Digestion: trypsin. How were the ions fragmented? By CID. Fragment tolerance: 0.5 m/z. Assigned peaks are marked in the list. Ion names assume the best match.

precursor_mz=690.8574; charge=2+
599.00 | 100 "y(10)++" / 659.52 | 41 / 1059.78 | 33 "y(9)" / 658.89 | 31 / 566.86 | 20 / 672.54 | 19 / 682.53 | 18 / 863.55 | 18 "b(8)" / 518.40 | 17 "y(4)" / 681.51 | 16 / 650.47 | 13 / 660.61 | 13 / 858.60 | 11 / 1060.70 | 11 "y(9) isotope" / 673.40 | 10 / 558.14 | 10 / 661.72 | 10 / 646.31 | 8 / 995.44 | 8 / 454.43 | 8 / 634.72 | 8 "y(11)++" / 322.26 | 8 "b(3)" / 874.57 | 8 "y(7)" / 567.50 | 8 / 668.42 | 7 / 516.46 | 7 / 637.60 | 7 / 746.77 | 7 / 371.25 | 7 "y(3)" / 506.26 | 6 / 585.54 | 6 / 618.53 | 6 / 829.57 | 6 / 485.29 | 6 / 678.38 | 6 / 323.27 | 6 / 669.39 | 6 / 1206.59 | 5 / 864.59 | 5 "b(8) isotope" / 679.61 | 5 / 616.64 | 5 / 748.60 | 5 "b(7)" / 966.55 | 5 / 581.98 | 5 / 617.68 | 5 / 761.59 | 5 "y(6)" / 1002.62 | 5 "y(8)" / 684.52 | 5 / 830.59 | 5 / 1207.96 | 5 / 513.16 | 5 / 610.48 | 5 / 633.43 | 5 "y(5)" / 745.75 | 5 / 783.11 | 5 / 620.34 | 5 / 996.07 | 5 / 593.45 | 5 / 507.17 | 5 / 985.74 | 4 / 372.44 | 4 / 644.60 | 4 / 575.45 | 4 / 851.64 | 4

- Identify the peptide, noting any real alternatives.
  IAHGQLQDM(ox)PVR
Estimated confidence: very strong, 99%

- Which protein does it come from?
  SD06626p (Chro, Q8T9D1), residues 123 to 134.

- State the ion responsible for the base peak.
  The ion at m/z 599.00 is y(10)++, corresponding to the last 10 residues (HGQLQDMPVR), charge 2+.

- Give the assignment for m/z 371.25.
  At m/z 371.25: y(3), corresponding to the last 3 residues (PVR), charge 1+.

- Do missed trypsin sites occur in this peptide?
  No, none.